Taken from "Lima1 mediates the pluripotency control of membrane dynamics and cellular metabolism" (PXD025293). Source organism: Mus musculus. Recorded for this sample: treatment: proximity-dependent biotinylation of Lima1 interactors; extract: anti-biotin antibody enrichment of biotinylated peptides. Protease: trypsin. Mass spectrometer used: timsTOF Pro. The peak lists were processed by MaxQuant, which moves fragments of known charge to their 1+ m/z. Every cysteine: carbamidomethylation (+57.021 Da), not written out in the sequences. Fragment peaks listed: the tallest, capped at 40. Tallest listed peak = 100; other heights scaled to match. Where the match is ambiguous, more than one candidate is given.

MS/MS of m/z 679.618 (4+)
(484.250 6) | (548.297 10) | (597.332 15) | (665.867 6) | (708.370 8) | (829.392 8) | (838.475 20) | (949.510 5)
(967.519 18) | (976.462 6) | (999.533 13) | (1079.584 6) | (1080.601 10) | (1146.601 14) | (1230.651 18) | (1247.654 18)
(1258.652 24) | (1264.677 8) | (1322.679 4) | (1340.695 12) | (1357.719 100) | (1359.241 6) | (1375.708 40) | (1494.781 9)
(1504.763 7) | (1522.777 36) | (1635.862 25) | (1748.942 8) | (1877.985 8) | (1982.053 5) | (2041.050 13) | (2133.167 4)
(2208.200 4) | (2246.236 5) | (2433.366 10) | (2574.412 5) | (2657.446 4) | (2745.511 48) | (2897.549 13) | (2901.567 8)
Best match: KRHLTYAEFTQFLLEIQLEHAK
Posterior probability: 0.90
Alternatives: none
Theoretical neutral mass: 2714.4544 Da
Explained intensity: 44%
Bond coverage: 10 of 21
Protein's organism: Mus musculus
Neutral mass: 2714.443 Da
Stretches of unproven order: K1-E8, I16-Q17, E19-K22
Assignments: y4 = 484.250, y5 = 597.332, y6-NH3 = 708.370, y7 = 838.475, y8-H2O = 949.510, y8 = 967.519, b8 = 999.533, y9 = 1080.601, b9 = 1146.601, b10 = 1247.654, b11 = 1375.708, a12 = 1494.781, b12-H2O = 1504.763, b12 = 1522.777, b13 = 1635.862, b14 = 1748.942, b15 = 1877.985